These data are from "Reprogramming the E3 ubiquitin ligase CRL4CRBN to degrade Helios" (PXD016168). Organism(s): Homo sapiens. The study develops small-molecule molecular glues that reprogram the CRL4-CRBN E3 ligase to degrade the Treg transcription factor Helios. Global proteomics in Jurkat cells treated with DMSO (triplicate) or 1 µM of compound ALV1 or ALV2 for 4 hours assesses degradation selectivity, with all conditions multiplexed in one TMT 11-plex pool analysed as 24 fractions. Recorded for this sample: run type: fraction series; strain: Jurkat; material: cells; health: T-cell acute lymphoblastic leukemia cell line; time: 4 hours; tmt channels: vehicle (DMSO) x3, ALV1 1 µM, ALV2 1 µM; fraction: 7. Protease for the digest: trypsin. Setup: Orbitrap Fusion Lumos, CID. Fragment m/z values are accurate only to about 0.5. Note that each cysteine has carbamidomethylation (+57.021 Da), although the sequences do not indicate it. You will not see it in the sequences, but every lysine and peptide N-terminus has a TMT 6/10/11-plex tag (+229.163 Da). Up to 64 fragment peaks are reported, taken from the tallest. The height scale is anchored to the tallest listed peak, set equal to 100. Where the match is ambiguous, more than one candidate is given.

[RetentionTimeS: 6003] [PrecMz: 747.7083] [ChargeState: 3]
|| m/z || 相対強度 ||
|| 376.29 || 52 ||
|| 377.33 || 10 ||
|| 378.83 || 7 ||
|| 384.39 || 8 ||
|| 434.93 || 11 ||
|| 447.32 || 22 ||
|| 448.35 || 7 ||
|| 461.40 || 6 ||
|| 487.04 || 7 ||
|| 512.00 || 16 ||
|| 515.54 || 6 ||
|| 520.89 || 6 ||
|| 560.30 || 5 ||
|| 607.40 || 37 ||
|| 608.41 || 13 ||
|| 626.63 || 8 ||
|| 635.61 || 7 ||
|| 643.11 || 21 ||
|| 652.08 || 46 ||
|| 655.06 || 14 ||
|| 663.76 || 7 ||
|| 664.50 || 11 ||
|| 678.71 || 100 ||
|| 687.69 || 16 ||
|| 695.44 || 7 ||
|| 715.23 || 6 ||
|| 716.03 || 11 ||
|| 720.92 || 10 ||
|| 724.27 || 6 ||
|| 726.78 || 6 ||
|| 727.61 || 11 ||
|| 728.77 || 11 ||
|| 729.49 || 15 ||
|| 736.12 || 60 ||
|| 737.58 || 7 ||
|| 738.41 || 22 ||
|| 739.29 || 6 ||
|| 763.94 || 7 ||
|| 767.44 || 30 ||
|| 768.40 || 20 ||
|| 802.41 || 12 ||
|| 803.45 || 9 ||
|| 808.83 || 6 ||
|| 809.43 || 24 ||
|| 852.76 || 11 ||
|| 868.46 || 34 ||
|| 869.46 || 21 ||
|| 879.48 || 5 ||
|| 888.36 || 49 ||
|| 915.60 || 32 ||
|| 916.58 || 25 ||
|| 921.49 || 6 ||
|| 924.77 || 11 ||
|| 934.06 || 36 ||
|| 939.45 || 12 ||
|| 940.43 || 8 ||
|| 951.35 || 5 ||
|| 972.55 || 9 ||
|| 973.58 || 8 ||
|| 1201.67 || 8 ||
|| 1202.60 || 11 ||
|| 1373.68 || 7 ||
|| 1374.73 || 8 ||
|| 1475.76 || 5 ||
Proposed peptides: {"GCIT(+27.99)IIGGGDTATCCAK": 0.85}
Modifications: formylation on T4; Chemical formula: C86[13C]8H159N23[15N]2O31S3; Calculated monoisotopic mass: 2240.1005 Da; Precursor error: +1.1 ppm; Intensity explained: 55%; From protein: Phosphoglycerate kinase 1 (PGK1, P00558); Species: Homo sapiens; Precursor neutral mass: 2240.103 Da; Order not fixed by the main ion series: G1-I3, T4-I5, G9-D10
Assignments: {"376.29": "y1", "377.33": "y1 isotope", "384.39": "y4++", "434.93": "y5++", "447.32": "y2", "448.35": "y2 isotope", "515.54": "b8++", "520.89": "y7++", "560.30": "b3", "607.40": "y3", "608.41": "y3 isotope", "635.61": "y10++", "643.11": "b11-H2O++", "652.08": "b11++", "655.06": "y11-H2O++", "663.76": "y11++", "678.71": "b12-H2O++", "687.69": "b12++", "767.44": "y4", "802.41": "b5", "808.83": "b14-H2O++", "868.46": "y5", "869.46": "y5 isotope", "915.60": "b6", "921.49": "y6-H2O", "939.45": "y6", "940.43": "y6 isotope", "972.55": "b7", "1201.67": "b10", "1373.68": "b12"}